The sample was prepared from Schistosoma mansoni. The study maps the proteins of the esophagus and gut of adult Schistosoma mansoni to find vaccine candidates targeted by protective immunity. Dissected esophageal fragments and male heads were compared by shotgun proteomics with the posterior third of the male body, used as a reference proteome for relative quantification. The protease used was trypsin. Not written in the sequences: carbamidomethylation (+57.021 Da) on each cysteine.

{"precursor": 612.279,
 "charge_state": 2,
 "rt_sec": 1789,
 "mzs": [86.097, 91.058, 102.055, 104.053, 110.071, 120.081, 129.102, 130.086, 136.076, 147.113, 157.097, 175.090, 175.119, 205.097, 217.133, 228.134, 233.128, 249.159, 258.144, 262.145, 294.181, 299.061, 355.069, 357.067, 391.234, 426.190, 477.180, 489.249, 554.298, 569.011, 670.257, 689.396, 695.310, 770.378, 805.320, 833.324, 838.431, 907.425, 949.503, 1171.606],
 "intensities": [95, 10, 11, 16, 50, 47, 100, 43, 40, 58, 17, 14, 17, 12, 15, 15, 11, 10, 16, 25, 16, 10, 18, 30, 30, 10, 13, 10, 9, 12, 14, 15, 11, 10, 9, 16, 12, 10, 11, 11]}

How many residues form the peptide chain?
Residue count: 10.

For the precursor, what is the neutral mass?
First m/z − 1.00728, then × 2: 1222.543 Da.

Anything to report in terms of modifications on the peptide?
No, none.

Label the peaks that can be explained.
147.113: y(1) +K, 294.181: y(2) +F, 391.234: y(3) +P, 554.298: y(4) +Y, 770.378: y(6) +SE, 907.425: y(7) +H, 670.257: b(6), 833.324: b(7) +Y, 129.102: y(1)-18, 130.086: y(1)-17, 175.090: a(2), 102.055: immonium E, 104.053: immonium M, 110.071: immonium H, 120.081: immonium F, 136.076: immonium Y

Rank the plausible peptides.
{"MANHSEYPFK": "99%"}

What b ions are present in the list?
b6 and b7.

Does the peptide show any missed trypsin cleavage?
Missed sites: 0.

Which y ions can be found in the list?
y1, y2, y3, y4, y6 and y7.